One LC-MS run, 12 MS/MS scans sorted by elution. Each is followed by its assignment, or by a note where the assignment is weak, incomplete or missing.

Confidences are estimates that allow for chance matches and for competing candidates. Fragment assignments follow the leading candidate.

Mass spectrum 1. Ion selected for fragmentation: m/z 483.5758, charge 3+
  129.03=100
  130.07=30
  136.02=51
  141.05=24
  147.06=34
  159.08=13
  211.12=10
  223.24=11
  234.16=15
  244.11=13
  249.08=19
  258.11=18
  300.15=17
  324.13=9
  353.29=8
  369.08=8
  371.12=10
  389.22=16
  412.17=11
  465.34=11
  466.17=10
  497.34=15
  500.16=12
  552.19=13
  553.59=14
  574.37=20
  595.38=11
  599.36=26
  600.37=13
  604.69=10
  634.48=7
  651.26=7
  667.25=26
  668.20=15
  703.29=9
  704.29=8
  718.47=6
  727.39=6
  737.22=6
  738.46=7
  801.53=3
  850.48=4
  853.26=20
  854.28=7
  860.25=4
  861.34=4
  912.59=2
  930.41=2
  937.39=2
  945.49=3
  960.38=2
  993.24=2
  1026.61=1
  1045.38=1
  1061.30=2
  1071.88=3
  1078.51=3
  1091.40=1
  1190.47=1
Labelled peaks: 129.03 = y1-H2O, 147.06 = y1, 223.24 = b4++, 258.11 = y2-NH3, 552.19 = y9++, 574.37 = b5, 634.48 = y5, 930.41 = b8
Peptide: EESVELKDEDKK (30%); alternatively AGEEIARSDSREK as its M+1 isotope (25%)
Different peptides fit this precursor.

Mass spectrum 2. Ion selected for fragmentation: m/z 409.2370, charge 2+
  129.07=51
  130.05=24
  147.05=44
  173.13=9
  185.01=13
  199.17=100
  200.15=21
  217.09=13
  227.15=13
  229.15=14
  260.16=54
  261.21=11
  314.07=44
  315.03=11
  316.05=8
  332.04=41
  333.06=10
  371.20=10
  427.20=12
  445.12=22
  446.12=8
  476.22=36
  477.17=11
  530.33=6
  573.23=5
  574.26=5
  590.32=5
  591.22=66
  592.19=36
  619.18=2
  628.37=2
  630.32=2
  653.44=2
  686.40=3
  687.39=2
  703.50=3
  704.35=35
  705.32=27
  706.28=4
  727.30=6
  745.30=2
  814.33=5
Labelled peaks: none made
Peptide: unidentified

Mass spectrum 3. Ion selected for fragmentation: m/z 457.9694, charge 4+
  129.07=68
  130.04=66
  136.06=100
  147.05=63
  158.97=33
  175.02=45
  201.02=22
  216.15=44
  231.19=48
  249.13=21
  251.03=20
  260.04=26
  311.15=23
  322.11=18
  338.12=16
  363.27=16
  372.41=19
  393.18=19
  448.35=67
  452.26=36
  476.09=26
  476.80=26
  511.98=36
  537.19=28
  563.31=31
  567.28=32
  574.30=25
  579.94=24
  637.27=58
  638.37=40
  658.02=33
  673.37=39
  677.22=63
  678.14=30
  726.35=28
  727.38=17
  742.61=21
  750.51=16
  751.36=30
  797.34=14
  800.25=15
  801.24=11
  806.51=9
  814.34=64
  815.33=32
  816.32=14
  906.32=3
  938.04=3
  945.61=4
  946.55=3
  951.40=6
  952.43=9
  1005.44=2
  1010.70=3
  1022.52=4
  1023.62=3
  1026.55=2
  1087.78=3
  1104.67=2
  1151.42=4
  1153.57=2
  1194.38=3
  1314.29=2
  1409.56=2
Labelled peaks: none made
Peptide: none found

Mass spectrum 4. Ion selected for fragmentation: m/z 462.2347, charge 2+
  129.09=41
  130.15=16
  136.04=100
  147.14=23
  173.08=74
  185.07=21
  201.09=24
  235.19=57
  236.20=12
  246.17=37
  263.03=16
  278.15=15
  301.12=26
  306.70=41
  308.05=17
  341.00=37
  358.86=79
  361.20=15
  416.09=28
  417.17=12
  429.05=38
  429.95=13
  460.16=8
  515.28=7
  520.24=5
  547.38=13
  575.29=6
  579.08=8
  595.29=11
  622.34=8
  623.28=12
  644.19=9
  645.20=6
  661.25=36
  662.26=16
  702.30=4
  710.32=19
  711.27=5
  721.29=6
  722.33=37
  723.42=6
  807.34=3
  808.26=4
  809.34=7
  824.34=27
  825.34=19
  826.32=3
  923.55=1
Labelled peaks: 129.09 = y1-H2O, 136.04 = immonium Y, 147.14 = y1, 235.19 = a2, 246.17 = y2, 263.03 = b2, 361.20 = y3, 547.38 = y4, 644.19 = y5-NH3, 661.25 = y5, 662.26 = y5 13C, 807.34 = y6-NH3, 824.34 = y6, 825.34 = y6 13C
Peptide: VYNWDVK (98%)
PTMs: none
Formula: C44H62N10O12

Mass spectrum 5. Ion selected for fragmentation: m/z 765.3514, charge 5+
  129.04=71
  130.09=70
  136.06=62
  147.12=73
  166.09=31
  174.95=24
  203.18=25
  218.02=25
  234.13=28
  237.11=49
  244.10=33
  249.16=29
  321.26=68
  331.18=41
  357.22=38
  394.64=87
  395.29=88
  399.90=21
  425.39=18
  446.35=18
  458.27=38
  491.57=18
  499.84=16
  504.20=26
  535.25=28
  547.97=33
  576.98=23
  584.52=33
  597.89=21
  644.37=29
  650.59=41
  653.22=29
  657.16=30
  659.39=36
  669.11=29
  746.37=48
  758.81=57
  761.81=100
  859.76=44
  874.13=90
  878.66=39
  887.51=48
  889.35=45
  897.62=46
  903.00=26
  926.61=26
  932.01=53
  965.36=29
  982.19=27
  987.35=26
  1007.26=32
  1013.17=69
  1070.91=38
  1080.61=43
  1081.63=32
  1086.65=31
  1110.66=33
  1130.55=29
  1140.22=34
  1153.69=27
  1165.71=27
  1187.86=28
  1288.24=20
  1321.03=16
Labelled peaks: none made
Peptide: none found

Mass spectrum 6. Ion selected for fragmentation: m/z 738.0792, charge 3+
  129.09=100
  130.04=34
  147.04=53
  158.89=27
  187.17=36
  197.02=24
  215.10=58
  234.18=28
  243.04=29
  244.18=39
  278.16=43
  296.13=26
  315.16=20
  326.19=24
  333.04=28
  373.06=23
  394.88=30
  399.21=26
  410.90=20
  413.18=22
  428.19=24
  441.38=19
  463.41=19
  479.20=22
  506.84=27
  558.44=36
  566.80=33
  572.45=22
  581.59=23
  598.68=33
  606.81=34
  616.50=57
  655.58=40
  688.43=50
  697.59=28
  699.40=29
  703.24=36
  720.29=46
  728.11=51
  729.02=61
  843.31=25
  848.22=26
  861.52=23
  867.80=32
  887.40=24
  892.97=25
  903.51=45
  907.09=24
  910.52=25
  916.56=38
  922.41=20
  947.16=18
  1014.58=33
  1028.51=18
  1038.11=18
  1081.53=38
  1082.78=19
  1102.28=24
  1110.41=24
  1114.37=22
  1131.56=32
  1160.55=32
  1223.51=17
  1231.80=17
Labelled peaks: none made
Peptide: no peptide assigned

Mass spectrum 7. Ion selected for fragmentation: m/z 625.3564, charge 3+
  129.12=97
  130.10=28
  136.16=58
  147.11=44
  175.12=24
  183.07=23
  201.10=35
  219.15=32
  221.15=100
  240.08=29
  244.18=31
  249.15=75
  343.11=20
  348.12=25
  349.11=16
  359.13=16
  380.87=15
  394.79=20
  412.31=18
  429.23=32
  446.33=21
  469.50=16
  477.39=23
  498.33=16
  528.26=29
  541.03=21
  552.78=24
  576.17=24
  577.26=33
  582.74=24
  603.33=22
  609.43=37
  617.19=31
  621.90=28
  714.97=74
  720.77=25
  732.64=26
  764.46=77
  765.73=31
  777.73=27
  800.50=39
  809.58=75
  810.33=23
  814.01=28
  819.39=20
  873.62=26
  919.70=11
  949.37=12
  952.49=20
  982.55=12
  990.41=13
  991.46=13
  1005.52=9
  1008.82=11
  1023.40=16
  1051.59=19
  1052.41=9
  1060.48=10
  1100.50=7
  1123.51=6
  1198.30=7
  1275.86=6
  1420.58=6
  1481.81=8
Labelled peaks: none made
Peptide: unknown

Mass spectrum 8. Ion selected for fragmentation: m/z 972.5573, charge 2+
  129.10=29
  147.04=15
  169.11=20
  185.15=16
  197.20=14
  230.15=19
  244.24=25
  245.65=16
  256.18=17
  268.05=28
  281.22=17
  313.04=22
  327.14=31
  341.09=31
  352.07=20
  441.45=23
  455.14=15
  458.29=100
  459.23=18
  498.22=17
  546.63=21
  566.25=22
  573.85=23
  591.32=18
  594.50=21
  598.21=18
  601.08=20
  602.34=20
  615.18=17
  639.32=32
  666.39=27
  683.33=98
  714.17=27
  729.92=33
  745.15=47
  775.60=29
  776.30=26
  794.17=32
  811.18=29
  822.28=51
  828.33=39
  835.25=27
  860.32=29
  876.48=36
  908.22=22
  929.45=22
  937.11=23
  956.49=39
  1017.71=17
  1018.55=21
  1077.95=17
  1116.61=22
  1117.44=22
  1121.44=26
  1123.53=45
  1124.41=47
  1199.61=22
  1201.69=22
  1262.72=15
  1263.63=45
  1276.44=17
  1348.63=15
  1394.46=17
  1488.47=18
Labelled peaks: none made
Peptide: no confident match

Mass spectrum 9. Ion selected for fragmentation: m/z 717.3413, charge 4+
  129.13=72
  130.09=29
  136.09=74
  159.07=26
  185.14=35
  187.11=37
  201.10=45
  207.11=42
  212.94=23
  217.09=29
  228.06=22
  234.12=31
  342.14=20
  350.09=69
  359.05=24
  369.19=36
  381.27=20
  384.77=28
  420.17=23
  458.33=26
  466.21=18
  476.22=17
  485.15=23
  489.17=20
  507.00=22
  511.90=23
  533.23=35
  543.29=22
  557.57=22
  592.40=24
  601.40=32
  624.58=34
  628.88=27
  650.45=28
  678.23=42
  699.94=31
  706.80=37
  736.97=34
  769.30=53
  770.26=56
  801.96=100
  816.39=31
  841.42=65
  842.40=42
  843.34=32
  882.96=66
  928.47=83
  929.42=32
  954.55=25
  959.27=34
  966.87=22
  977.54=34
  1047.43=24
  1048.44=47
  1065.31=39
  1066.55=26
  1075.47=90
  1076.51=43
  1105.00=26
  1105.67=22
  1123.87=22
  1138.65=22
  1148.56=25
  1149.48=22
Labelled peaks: none made
Peptide: no confident match

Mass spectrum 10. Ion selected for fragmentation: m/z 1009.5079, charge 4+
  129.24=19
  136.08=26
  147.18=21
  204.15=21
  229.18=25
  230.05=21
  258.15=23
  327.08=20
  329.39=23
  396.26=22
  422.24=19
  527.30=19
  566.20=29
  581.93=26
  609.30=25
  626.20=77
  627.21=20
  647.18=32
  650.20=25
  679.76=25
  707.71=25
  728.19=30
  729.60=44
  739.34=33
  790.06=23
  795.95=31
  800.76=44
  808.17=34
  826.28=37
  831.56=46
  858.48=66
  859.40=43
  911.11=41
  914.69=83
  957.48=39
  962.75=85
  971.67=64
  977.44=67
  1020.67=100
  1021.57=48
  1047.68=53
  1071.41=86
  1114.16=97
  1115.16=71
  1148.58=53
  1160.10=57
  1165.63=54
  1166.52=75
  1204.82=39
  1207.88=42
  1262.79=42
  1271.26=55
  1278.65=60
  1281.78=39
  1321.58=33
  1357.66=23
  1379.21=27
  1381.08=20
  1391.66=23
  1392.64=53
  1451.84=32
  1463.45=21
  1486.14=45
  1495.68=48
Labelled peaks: none made
Peptide: none found

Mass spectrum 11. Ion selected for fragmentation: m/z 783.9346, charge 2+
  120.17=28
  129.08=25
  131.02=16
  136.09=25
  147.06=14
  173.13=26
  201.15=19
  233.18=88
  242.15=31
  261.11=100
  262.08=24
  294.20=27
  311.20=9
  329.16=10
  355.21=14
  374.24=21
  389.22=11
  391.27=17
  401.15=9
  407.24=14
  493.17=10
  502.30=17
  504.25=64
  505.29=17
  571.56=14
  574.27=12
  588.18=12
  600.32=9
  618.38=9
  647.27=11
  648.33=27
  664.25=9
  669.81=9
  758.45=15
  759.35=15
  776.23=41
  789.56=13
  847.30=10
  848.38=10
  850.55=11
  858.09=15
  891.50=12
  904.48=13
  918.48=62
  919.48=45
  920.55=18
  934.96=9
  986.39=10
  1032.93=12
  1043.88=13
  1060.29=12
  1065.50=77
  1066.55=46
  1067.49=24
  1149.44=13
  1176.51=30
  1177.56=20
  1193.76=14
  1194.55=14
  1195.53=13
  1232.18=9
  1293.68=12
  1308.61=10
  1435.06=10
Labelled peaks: none made
Peptide: unknown

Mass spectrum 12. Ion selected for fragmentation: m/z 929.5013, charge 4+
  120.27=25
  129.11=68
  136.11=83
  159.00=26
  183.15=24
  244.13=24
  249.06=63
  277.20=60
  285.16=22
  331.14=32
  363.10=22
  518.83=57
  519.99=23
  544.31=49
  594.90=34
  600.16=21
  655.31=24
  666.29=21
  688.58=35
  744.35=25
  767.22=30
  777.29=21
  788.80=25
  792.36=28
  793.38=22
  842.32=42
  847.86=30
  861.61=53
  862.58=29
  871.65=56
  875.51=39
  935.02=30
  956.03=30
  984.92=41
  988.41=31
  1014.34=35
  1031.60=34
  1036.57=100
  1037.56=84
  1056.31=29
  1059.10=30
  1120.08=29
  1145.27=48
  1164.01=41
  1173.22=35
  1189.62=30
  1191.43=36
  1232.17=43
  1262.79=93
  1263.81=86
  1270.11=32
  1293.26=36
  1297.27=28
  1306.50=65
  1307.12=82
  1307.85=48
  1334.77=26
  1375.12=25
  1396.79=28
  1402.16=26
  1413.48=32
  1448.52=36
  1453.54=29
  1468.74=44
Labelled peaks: none made
Peptide: none found

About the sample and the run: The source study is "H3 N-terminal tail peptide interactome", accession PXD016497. Taxon: Xenopus laevis. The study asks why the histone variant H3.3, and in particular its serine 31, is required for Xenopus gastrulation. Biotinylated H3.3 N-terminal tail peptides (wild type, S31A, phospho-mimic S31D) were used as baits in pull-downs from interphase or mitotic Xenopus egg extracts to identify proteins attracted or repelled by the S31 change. The sample: material: egg extract; extract: biotinylated H3.3 N-terminal tail peptide pull-down, streptavidin beads. Digestion of the proteins employed trypsin. Instrument: Orbitrap Fusion (fragmentation by HCD). Fragments were measured at unit resolution, so match them within 0.5 m/z.